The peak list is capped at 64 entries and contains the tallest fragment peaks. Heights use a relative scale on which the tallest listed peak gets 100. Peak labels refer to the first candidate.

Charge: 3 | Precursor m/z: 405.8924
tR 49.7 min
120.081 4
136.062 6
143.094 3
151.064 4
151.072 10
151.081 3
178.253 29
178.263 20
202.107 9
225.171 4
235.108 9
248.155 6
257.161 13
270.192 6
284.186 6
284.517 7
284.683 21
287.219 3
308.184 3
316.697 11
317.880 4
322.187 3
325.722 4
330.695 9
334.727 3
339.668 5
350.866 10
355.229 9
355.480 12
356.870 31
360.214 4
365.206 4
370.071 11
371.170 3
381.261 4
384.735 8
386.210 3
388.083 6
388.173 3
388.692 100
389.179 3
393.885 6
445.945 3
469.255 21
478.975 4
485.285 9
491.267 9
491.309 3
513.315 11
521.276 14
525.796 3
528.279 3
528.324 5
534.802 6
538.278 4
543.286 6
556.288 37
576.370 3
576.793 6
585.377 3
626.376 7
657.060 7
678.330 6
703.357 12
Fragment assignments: 322.187 is y2, 469.255 is y3, 556.288 is y4, 703.357 is y5, 270.192 is b2, 513.315 is b4, 257.161 is b4++, 330.695 is b5++, 525.796 is b8++, 538.278 is y4-H2O, 521.276 is y8-H2O++, 381.261 is b3-NH3, 248.155 is b4-H2O++, 365.206 is b6-H2O++, 120.081 is imm. F
Candidate sequences:
1. RLKDFSFRF 99%
Modified residues: none | Calculated mass: 1214.6560 Da | Mass error: -0.5 ppm | Share of listed intensity explained: 25% | Bonds covered: 6 of 8 | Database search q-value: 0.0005

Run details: Organism: Homo sapiens. Experimental condition: material: brain tumor tissue; clinical group: medulloblastoma; extract: HLA class I immunoprecipitation (W6/32). No protease was added before measurement. MS instrument: Orbitrap Fusion Lumos | fragmentation: CID.